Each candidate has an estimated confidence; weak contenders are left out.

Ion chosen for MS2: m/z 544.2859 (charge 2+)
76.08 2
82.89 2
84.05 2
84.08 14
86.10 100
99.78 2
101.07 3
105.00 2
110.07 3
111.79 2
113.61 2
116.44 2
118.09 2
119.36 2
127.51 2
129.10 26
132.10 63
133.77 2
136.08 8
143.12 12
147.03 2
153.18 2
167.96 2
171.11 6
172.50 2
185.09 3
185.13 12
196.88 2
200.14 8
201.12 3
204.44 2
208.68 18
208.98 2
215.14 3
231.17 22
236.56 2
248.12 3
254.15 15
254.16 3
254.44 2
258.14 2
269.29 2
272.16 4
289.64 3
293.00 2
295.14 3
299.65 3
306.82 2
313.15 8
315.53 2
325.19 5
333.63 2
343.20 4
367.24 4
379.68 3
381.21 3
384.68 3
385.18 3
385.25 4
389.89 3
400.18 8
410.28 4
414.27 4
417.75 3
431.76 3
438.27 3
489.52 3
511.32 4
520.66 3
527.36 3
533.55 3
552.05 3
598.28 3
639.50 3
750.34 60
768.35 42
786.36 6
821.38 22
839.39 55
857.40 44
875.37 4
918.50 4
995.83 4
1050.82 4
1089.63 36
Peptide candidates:
  SPSQPTSTAVL, likely
  SPQSPTSTAVL, unlikely
The order of two neighbouring residues is in doubt.
Measured neutral mass: 1086.557 Da
Matched peaks (best match):
imm. Q-NH3	84.05
imm. L/I	86.10
imm. Q	101.07
y(1)	132.10
internal AV-CO	143.12
internal AV	171.11
b(2)	185.09
y(2)	231.17
internal TAV-H2O	254.15
internal TAV	272.16
internal PSQ-H2O	295.14
internal PSQ	313.15
y(4)-H2O	385.25
b(4)	400.18
b(6)	598.28
b(8)-H2O	768.35
b(8)	786.36
b(9)-H2O	839.39
b(9)	857.40

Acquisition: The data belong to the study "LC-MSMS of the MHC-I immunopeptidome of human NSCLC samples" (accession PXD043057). The sample comes from Homo sapiens. Sample details: material: lung tumor tissue; clinical group: non-small cell lung carcinoma; extract: MHC class I immunoprecipitation (W6/32), eluted peptides. Prep note: protease digestion skipped. The spectra were recorded on orbitrap.